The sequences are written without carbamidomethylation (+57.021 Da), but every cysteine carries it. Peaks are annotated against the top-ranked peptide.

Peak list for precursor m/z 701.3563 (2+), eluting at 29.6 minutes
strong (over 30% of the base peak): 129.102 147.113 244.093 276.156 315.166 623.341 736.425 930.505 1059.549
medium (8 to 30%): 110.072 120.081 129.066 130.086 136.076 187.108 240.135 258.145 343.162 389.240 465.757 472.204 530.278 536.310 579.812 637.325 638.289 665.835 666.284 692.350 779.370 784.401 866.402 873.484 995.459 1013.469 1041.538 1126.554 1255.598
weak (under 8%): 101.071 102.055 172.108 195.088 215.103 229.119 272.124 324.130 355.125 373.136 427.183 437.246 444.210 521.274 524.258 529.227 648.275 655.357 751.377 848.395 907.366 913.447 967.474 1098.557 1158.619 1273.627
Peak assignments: 101.071 [a2] | 102.055 [immonium E] | 110.072 [immonium H] | 120.081 [immonium F] | 129.066 [b2] | 129.102 [y1-18] | 130.086 [y1-17] | 147.113 [y1] | 187.108 [int(DV-28)] | 195.088 [int(GH)] | 215.103 [int(DV)] | 229.119 [int(VE)] | 244.093 [b3] | 258.145 [y2-18] | 272.124 [int(GDV)] | 276.156 [y2] | 315.166 [a4] | 324.130 [int(EGH)] | 343.162 [b4] | 389.240 [y3] | 437.246 [y7^2+] | 444.210 [a5] | 465.757 [y8^2+] | 472.204 [b5] | 521.274 [y9-18^2+] | 529.227 [b6] | 530.278 [y9^2+] | 536.310 [y4] | 579.812 [y10^2+] | 623.341 [y5] | 637.325 [y11^2+] | 638.289 [a7] | 648.275 [b7-18] | 665.835 [y12^2+] | 666.284 [b7] | 692.350 [precursor-18^2+] | 736.425 [y6] | 751.377 [a8] | 779.370 [b8] | 848.395 [b9-18] | 866.402 [b9] | 873.484 [y7] | 930.505 [y8] | 995.459 [b10-18] | 1013.469 [b10] | 1041.538 [y9-18] | 1059.549 [y9] | 1098.557 [a11] | 1126.554 [b11] | 1158.619 [y10] | 1255.598 [b12]
Peptide call: AGDVEGHLSFLEK (prob. 99%)
Calculated monoisotopic mass: 1400.6936 Da
Neutral mass: 1400.698 Da

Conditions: Sample origin: Homo sapiens. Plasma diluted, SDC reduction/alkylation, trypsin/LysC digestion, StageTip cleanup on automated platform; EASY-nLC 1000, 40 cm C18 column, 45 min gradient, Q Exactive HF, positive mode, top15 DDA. Experimental condition: material: blood plasma. Fragmented using HCD.